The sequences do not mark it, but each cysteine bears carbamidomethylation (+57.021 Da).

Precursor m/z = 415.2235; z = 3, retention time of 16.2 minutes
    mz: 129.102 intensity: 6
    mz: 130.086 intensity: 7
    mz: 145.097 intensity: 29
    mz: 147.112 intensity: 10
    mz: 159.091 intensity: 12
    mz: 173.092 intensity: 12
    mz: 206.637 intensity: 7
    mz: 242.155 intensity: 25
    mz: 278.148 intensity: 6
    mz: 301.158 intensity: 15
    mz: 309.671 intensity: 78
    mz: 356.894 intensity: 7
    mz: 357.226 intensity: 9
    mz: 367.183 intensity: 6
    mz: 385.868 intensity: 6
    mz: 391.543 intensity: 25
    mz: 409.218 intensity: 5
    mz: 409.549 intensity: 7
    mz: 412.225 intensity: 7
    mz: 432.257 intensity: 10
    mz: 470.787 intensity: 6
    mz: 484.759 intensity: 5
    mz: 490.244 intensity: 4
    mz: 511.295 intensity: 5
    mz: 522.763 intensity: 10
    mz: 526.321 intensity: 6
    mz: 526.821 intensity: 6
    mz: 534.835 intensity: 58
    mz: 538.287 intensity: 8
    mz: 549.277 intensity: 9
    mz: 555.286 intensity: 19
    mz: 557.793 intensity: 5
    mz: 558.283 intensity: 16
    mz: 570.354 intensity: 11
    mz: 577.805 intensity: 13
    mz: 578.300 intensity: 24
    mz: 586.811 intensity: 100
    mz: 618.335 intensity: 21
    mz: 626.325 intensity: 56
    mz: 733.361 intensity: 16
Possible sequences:
#1 APRSVDWREK | 0.99
Formula: C54H86N18O16
Calculated monoisotopic mass: 1242.6469 Da
Precursor error: +1.4 ppm
Protein match: Procathepsin L (CTSL, P07711)
Protein positions: 114-123
Order not fixed by the main ion series: R3-S4
Explained peaks: y1 = 147.112, y3 = 432.257, y4 = 618.335, y4^2+ = 309.671, y5 = 733.361, y5^2+ = 367.183, y8^2+ = 538.287, y9^2+ = 586.811, y9^3+ = 391.543, b4 = 412.225, b5 = 511.295, b6 = 626.325, b8^2+ = 484.759, b9^2+ = 549.277, y1-H2O = 129.102, y1-NH3 = 130.086, y4-NH3^2+ = 301.158, y9-H2O^2+ = 577.805, y9-NH3^2+ = 578.300, parent-H2O^3+ = 409.218, parent-NH3^3+ = 409.549, int PRSVD = 555.286, imm. W = 159.091

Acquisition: Sample: Homo sapiens. Spectra were acquired by HCD fragmentation.